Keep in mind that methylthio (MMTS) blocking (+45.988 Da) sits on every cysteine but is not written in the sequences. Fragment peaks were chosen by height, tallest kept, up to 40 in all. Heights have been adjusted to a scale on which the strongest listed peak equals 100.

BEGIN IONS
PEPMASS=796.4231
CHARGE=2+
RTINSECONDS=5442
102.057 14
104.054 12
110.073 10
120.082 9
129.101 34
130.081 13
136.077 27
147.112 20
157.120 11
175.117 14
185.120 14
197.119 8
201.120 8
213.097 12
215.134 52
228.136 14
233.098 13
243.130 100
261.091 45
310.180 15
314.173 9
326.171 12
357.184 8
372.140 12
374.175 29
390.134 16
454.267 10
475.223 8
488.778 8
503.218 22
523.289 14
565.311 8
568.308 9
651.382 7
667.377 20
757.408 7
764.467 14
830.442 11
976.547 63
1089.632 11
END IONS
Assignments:
- imm. E, 102.06
- imm. M, 104.05
- y1-H2O, 129.10
- imm. Y, 136.08
- y1, 147.11
- EM-CO internal, 233.10
- EM internal, 261.09
- y2, 310.18
- LPD internal, 326.17
- b3, 374.18
- EME internal, 390.13
- PDLK internal, 454.27
- a4, 475.22
- y8++, 488.78
- b4, 503.22
- y4, 523.29
- PDLKN internal, 568.31
- y5, 651.38
- PDLKNV internal, 667.38
- y6, 764.47
- y8, 976.55
- y9, 1089.63
Proposed peptide: IEMELPDLKNVYK [99%]
PTMs: none
Monoisotopic mass: 1590.8327 Da
Share of listed intensity explained: 57%
Cleavages seen: 8 of 12

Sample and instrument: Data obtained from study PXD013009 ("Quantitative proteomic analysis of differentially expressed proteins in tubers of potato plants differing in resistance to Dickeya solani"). Sample origin: Solanum tuberosum. The sample: material: tuber tissue. The enzyme used for digestion was trypsin. Acquired on Q Exactive.